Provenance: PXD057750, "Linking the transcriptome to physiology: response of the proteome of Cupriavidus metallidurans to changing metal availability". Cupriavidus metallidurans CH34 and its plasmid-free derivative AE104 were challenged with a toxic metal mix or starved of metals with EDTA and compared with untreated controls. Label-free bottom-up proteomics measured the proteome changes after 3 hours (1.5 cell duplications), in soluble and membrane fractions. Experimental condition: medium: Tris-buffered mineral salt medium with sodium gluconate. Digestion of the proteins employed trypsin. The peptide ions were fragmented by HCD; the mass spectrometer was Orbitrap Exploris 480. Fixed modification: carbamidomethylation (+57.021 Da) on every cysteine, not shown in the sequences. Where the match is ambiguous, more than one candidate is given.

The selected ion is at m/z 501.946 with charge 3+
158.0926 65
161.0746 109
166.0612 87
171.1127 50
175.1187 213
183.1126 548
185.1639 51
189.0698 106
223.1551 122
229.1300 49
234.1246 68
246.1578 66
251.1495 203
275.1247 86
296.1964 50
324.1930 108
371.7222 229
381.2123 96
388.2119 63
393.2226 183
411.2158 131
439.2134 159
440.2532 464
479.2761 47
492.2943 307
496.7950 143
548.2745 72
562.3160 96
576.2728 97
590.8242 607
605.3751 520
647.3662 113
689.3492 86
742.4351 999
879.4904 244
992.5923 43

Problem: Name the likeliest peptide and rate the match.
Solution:
1. (-17.03)-QVIGMLHHLVFAR 0.99

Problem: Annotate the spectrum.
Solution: 175.1187 y_1+ | 246.1578 y_2+ | 393.2226 y_3+ | 492.2943 y_4+ | 605.3751 y_5+ | 742.4351 y_6+ | 371.7222 y_6++ | 879.4904 y_7+ | 440.2532 y_7++ | 992.5923 y_8+ | 496.7950 y_8++ | 562.3160 y_9++ | 590.8242 y_10++ | 647.3662 y_11++ | 324.1930 b_3+ | 381.2123 b_4+ | 158.0926 y_1-NH3+ | 229.1300 y_2-NH3+ | 183.1126 a_2+ | 296.1964 a_3+ | 161.0746 internal-GM-CO | 171.1127 internal-IG | 189.0698 internal-GM | 223.1551 internal-LH-CO | 251.1495 internal-LH | 275.1247 internal-HH | 388.2119 internal-LHH | 439.2134 internal-GMLH

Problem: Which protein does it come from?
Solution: Pyridoxal-dependent decarboxylase (Rmet_0460, Q1LR80), residues 147 to 159.

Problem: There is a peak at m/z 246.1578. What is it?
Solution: The signal at m/z 246.1578 corresponds to y_2+, namely the last 2 residues (AR), charge 1+.